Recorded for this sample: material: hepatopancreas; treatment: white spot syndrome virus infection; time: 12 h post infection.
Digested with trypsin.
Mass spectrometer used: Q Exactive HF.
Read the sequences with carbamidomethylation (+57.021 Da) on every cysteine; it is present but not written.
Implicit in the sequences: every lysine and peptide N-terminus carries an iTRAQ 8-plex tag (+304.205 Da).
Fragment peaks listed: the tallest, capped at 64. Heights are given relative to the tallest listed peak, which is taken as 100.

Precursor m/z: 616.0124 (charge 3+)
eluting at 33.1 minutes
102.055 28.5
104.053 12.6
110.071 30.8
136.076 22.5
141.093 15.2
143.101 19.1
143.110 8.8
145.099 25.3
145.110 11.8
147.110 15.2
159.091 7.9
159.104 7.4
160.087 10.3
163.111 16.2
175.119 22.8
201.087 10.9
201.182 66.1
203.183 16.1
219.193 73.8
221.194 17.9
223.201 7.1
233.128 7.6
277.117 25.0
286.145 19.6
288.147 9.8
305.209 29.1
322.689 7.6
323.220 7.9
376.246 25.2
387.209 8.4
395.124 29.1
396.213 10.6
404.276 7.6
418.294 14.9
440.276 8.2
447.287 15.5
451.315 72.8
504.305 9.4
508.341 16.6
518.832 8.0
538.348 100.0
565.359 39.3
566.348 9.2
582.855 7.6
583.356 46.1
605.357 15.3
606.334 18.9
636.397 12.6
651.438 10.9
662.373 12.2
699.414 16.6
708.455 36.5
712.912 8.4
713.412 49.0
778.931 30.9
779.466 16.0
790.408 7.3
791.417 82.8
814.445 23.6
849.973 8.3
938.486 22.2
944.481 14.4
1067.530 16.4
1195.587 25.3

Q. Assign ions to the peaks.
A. 451.315 y1 +K, 538.348 y2 +S, 651.438 y3 +I, 708.455 y4 +G, 376.246 b1 +A, 447.287 b2 +A, 504.305 b3 +G, 605.357 b4 +T, 662.373 b5 +G, 791.417 b6 +E, 938.486 b7 +F, 1067.530 b8 +E, 1195.587 b10 +AG, 102.055 E immonium, 305.209 whole tag

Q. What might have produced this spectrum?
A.
* AAGTGEFEAGISK 99%

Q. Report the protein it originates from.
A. Elongation factor 1-alpha (EF1A, E3T0W9), residues 117 to 129 (shared; other genes: 1).

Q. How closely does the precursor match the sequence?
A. Expected m/z 616.0104; deviation +3.3 ppm.

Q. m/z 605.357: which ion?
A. It is b4 at m/z 605.357: the first 4 residues (AAGT), charge 1+.